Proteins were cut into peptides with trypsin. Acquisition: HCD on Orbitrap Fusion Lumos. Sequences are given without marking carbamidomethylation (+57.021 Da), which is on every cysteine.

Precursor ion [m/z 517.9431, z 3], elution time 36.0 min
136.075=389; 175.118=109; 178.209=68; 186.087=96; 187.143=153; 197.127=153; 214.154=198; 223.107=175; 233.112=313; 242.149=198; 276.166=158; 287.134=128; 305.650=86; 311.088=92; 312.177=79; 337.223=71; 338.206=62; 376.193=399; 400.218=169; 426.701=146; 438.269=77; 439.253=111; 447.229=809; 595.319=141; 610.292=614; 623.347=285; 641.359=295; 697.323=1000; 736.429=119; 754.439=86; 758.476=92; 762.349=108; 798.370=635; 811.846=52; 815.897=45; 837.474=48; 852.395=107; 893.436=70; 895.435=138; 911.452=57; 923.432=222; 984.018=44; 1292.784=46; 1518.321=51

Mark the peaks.
y1	175.12
y3	376.19
y4	447.23
y5	610.29
y5²⁺	305.65
y6	697.32
y7	798.37
y8	911.45
b2	242.15
b6	641.36
b7	754.44
y8-H2O	893.44
b3-H2O	337.22
b3-NH3	338.21
b4-H2O	438.27
b4-NH3	439.25
b6-H2O	623.35
b7-H2O	736.43
b8-H2O	837.47
a2	214.15
int. GQ	186.09
int. TGQ	287.13
int. ITGQ	400.22
imm Y	136.08

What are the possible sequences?
QIITGQLTSYASNR
Probability: 99%

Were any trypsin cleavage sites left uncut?
It has none.

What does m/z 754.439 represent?
Peak at m/z 754.439, assigned b7: the first 7 residues (QIITGQL), charge 1+.